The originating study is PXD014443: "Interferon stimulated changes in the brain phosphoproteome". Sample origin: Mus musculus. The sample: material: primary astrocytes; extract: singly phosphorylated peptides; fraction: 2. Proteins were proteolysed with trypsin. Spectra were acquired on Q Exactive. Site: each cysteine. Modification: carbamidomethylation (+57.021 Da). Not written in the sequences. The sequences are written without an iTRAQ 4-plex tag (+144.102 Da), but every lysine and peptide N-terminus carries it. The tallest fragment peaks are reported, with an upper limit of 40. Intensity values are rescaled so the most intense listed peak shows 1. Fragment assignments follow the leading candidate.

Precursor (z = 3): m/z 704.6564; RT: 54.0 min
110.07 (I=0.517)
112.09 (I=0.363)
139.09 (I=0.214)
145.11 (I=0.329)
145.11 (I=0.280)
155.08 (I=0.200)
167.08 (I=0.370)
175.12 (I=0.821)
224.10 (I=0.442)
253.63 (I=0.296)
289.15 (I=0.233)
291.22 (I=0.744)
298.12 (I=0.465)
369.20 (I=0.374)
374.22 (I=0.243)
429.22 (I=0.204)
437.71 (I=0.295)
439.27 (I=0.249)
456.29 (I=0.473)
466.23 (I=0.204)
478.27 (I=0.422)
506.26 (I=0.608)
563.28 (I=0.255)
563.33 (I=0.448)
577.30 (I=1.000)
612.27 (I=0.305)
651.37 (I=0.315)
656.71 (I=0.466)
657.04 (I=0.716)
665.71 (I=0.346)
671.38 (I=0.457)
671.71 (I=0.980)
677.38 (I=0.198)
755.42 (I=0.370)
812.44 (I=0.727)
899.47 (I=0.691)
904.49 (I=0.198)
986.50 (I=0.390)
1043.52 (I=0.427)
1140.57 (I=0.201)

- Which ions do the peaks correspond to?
  175.12 is y_1+ +R, 456.29 is y_4+ +PLA, 755.42 is y_8+, 812.44 is y_9+ +G, 899.47 is y_10+ +S, 986.50 is y_11+ +S, 1043.52 is y_12+ +G, 1140.57 is y_13+ +P, 369.20 is b_2+ +SH, 506.26 is b_3+ +H, 253.63 is b_3++, 577.30 is b_4+ +A, 289.15 is b_4++, 439.27 is y_4-NH3+, 437.71 is b_7-H3PO4++, 478.27 is a_3+, 155.08 is int PG, 110.07 is H immonium, 112.09 is R-NH3 immonium, 145.11 is whole tag

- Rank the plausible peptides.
  SHHAPMS[+79.9663]PGSSGGGGQPLAR 99%

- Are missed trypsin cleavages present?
  No missed sites.

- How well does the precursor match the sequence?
  Using the theoretical m/z of 704.6569, one obtains an error of -0.8 ppm.

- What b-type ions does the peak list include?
  b2, b3 and b4.